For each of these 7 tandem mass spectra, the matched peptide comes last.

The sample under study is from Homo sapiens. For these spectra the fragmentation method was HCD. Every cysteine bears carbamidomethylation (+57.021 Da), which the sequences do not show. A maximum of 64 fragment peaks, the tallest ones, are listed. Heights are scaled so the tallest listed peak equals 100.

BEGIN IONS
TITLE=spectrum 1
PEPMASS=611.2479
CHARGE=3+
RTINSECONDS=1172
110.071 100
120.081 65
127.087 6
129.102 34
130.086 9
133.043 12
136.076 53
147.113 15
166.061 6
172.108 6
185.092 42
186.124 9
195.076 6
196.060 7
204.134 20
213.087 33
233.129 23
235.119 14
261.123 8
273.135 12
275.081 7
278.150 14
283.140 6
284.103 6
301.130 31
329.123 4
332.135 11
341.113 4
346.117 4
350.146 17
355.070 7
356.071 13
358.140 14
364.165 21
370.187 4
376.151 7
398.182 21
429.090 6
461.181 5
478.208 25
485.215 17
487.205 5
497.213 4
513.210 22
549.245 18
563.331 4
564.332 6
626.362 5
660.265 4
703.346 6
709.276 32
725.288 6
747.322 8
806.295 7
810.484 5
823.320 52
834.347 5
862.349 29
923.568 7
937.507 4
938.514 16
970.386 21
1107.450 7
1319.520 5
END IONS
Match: DPYHPDHFNCANCGK, probability 0.99
Chemical formula: C77H106N24O25S2 | Protein: LIM and senescent cell antigen-like-containing domain protein 1 (LIMS1, P48059) | Protein's organism: Homo sapiens | Precursor neutral mass: 1830.722 Da | Residues whose order the peaks leave open: D1-P2, P5-D6
Identified fragments: 110.071: imm(H); 120.081: imm(F); 129.102: y1-H2O; 130.086: y1-NH3; 133.043: imm(C(cam)); 136.076: imm(Y); 147.113: y1; 185.092: a2; 186.124: y2-H2O; 195.076: b2-H2O; 204.134: y2; 213.087: b2; 233.129: internal-PY-CO; 235.119: internal-HP; 261.123: internal-PY; 273.135: internal-YH-CO; 275.081: internal-NC; 301.130: internal-YH; 346.117: internal-NCA; 350.146: internal-HPD; 358.140: b3-H2O; 364.165: y3; 376.151: b3; 398.182: internal-PYH; 461.181: y4-NH3; 478.208: y4; 485.215: a4; 487.205: internal-HPDH; 497.213: internal-PDHF; 513.210: b4; 549.245: y5; 660.265: y11++; 709.276: y6; 725.288: b6; 747.322: internal-PYHPDH; 806.295: y7-NH3; 823.320: y7; 862.349: b7; 970.386: y8; 1107.450: y9; 1319.520: y11

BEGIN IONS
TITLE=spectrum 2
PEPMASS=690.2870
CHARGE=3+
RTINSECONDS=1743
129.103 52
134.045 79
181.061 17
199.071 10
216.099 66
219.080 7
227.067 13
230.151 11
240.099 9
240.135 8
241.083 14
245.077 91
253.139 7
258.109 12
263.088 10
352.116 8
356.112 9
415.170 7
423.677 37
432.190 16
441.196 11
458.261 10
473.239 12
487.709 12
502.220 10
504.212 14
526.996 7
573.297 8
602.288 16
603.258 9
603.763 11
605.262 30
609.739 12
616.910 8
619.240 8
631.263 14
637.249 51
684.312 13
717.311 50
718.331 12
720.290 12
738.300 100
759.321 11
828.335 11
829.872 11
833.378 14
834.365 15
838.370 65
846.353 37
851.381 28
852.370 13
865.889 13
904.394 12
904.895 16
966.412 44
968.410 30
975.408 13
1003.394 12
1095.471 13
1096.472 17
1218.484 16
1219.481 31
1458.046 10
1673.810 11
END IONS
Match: SQKEEDEQEDLTKDMED, probability 0.99
Chemical formula: C81H129N21O40S | Protein: SWI/SNF complex subunit SMARCC1 (SMARCC1, Q92922) | Protein's organism: Homo sapiens | Precursor neutral mass: 2067.839 Da | Residues whose order the peaks leave open: S1-Q2, K3-E4, K13-D14
Identified fragments: 134.045: y1; 199.071: b2-NH3; 216.099: b2; 230.151: internal-TK; 240.099: internal-EQ-H2O; 245.077: y2-H2O; 258.109: internal-EQ; 263.088: y2; 415.170: b7-NH3++; 423.677: b7++; 458.261: internal-DLTK; 473.239: b4; 487.709: b8++; 502.220: internal-KEED; 504.212: internal-KDME; 602.288: b5; 603.258: y10-H2O++; 603.763: y10-H2O++ M+1; 609.739: b10++; 619.240: y5-H2O; 637.249: y5; 717.311: b6; 720.290: y6-H2O; 738.300: y6; 828.335: b7-H2O; 833.378: y7-H2O; 834.365: y7-NH3; 838.370: b14++; 846.353: b7; 851.381: y7; 966.412: y8; 968.410: b16++; 1095.471: y9; 1096.472: y9 M+1; 1218.484: b10

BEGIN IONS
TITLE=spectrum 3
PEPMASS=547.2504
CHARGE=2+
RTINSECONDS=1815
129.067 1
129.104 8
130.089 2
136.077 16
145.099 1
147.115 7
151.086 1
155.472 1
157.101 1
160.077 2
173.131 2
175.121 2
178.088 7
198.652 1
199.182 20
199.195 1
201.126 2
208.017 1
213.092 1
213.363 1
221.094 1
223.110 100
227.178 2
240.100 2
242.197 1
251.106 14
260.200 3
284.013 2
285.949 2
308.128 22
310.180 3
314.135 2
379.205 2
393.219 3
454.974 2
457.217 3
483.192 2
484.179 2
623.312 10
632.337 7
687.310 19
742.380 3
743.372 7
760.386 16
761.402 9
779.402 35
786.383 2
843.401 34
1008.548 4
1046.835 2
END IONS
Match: SYGVTEM(+15.99)YK, probability 0.99
Chemical formula: C48H72N10O17S | Protein: L-2-hydroxyglutarate dehydrogenase, mitochondrial (L2HGDH, Q9H9P8) | Protein's organism: Homo sapiens | Precursor neutral mass: 1092.486 Da | Residues whose order the peaks leave open: S1-Y2, T5-E6
Identified fragments: 129.104: y1-H2O; 130.089: y1-NH3; 136.077: imm(Y); 147.115: y1; 157.101: internal-GV; 173.131: internal-VT-CO; 201.126: internal-VT; 221.094: internal-YG; 223.110: a2; 251.106: b2; 308.128: b3; 310.180: y2; 393.219: y3-CH4SO; 457.217: y3; 623.312: y5-CH4SO; 687.310: y5; 779.402: y7-CH4SO; 786.383: y6; 843.401: y7

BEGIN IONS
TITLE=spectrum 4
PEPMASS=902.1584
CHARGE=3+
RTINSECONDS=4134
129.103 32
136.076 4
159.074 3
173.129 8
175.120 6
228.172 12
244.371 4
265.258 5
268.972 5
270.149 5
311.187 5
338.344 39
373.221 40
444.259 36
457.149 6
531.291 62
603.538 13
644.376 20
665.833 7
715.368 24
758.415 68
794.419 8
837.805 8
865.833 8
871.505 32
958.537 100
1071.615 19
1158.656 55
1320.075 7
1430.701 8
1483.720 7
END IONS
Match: VKPLLEEDTYTGTVSISINLSAPTR, probability 0.90
Chemical formula: C119H198N30O41 | Protein: Glutamyl aminopeptidase (ENPEP, Q07075) | Protein's organism: Homo sapiens | Precursor neutral mass: 2703.453 Da | Residues whose order the peaks leave open: V1-K2, P3-V14, P23-T24
Identified fragments: 136.076: imm(Y); 175.120: y1; 228.172: b2; 373.221: y3; 444.259: y4; 531.291: y5; 644.376: y6; 715.368: b13-H2O++; 758.415: y7; 871.505: y8; 958.537: y9; 1071.615: y10; 1158.656: y11; 1430.701: b13-NH3

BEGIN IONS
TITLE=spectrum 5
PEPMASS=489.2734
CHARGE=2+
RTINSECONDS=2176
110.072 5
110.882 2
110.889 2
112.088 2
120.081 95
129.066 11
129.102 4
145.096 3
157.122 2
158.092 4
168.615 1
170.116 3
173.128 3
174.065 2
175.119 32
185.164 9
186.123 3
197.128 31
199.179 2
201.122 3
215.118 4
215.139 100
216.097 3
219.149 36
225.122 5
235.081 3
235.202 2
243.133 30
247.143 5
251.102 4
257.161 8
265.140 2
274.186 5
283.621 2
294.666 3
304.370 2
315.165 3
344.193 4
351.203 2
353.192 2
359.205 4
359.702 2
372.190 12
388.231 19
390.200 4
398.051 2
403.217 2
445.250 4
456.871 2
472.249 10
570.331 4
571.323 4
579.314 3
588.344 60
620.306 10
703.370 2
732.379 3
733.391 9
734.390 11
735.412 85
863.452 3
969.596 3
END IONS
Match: EIFVTNVR, probability 0.98
Chemical formula: C44H72N12O13 | Protein: SERTA domain-containing protein 4 (SERTAD4, Q9NUC0) | Protein's organism: Homo sapiens | Precursor neutral mass: 976.532 Da | Residues whose order the peaks leave open: E1-I2, V4-T5
Identified fragments: 112.088: imm(R-NH3); 120.081: imm(F); 158.092: y1-NH3; 173.128: internal-VT-CO; 175.119: y1; 201.122: internal-VT; 215.139: a2; 216.097: internal-TN; 219.149: internal-FV-CO; 225.122: b2-H2O; 243.133: b2; 247.143: internal-FV; 257.161: y2-NH3; 274.186: y2; 315.165: internal-VTN; 359.205: y6-H2O++; 372.190: b3-H2O; 388.231: y3; 390.200: b3; 472.249: y4-NH3; 570.331: y5-H2O; 571.323: y5-NH3; 588.344: y5; 735.412: y6

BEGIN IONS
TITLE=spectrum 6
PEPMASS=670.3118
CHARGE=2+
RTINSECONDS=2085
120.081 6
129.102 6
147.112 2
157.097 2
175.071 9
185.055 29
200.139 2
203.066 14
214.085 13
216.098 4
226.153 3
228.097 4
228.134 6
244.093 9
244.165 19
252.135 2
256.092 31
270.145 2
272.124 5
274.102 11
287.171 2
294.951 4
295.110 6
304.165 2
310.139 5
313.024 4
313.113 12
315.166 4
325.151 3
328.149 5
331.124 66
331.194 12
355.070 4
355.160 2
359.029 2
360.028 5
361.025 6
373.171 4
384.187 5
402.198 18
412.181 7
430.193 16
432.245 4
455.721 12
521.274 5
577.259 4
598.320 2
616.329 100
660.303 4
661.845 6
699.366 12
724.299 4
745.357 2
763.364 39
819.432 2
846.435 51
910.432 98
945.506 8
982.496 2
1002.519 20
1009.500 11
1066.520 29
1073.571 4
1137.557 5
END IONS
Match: DSAGVFM(+15.99)PSTSPK, probability 0.99
Chemical formula: C57H90N14O21S | Protein: Odontogenic ameloblast-associated protein (ODAM, A1E959) | Protein's organism: Homo sapiens | Precursor neutral mass: 1338.609 Da | Residues whose order the peaks leave open: D1-S2, P8-S9
Identified fragments: 120.081: imm(F); 129.102: y1-H2O; 147.112: y1; 157.097: internal-GV; 175.071: a2; 185.055: b2-H2O; 203.066: b2; 216.098: internal-SAG; 226.153: y2-H2O; 228.134: internal-AGV; 244.165: y2; 256.092: b3-H2O; 274.102: b3; 295.110: internal-FM(+15.99); 304.165: internal-GVF; 313.113: b4-H2O; 315.166: internal-SAGV; 331.124: b4; 331.194: y3; 373.171: internal-PSTS; 402.198: a5; 412.181: b5-H2O; 430.193: b5; 432.245: y4; 455.721: y8++; 577.259: b6; 598.320: y6-H2O; 616.329: y6; 699.366: y7-CH4SO; 724.299: b7; 745.357: y7-H2O; 763.364: y7; 846.435: y8-CH4SO; 910.432: y8; 945.506: y9-CH4SO; 1002.519: y10-CH4SO; 1009.500: y9; 1066.520: y10; 1137.557: y11

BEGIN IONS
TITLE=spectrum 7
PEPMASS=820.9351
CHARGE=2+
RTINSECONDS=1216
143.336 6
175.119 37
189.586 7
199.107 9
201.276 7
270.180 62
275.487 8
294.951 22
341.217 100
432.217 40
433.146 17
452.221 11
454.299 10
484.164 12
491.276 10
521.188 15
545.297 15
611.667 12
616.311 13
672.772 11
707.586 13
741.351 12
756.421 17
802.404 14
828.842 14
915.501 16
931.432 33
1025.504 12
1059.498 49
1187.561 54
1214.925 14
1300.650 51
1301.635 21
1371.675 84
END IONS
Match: (+42.01)-VKALQQEQEIEQR, probability 0.99
Chemical formula: C69H117N21O25 | Precursor neutral mass: 1639.856 Da | Residues whose order the peaks leave open: V1-K2, Q8-E9, E11-Q12
Identified fragments: 175.119: y1; 270.180: b2; 341.217: b3; 432.217: y3; 454.299: b4; 545.297: y4; 802.404: y6; 931.432: y7; 1059.498: y8; 1187.561: y9; 1300.650: y10; 1371.675: y11